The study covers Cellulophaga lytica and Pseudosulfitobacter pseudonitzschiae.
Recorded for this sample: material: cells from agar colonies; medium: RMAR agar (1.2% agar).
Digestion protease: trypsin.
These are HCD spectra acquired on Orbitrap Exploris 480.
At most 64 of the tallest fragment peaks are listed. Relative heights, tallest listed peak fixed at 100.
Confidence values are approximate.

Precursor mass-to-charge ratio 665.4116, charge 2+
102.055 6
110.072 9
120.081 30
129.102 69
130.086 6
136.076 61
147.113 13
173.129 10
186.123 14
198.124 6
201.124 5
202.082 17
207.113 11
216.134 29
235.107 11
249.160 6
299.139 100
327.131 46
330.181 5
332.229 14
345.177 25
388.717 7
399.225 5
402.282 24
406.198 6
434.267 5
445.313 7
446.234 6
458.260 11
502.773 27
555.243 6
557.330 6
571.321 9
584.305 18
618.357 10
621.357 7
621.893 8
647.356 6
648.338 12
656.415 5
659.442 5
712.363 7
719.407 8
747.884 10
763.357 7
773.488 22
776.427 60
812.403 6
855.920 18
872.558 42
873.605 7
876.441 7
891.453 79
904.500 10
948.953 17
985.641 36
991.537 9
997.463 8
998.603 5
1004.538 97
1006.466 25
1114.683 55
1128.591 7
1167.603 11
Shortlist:
1. SKEIVNTLIGKK (prob. 0.99)
Modified residues: none; Monoisotopic mass: 1328.8028 Da; Error: +4.4 ppm; Explained intensity: 29%; Bond coverage: 9 of 11; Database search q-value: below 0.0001; Source protein: DNA helicase RecQ (Celly_0030, F0RFC3); Position in protein: 435-446; Organism: Cellulophaga lytica; Precursor neutral mass: 1328.809 Da; Stretches of unproven order: T7-L8, G10-K11
Matched peaks: {"immonium E": 102.06, "y1-H2O": 129.10, "y1-NH3": 130.09, "y1": 147.11, "b2-H2O": 198.12, "b2": 216.13, "y3": 332.23, "b3": 345.18, "y4": 445.31, "b4": 458.26, "b5": 557.33, "y11++": 621.89, "y6": 659.44, "y7": 773.49, "y8": 872.56, "y9": 985.64, "y10": 1114.68}
Apparently also in the isolation window: YYLDGTTDVRK (2+, m/z 665.84): b2 327.13, y3 402.28, b4 555.24, y5 618.36, y6 719.41, y7 776.43, y8 891.45, y9 1004.54, y10 1167.60